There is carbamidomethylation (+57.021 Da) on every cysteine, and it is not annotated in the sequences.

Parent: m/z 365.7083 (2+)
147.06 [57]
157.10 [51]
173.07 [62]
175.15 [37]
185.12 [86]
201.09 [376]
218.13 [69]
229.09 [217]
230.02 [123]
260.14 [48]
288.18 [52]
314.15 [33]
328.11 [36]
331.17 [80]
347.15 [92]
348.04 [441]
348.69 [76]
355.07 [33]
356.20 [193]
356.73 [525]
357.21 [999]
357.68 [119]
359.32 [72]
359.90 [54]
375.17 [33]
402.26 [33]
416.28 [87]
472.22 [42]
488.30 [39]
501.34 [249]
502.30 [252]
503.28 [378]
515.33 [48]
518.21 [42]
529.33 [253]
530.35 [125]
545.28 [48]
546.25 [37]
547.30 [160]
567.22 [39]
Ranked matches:
1. EALQAAK [45%]
2. something unlisted [55%]
Peak assignments:
y(1) 147.06
y(2) 218.13
b(2) 201.09
b(3) 314.15
b(6)-NH3 567.22
a(2) 173.07
parent-H2O 2+ 356.73

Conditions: The material is from Mus musculus. Sample details: material: retina. Protein cleavage by trypsin. Fragment spectra were generated by CID and measured on Orbitrap Eclipse. Low-resolution MS/MS; allow 0.5 m/z on fragment masses.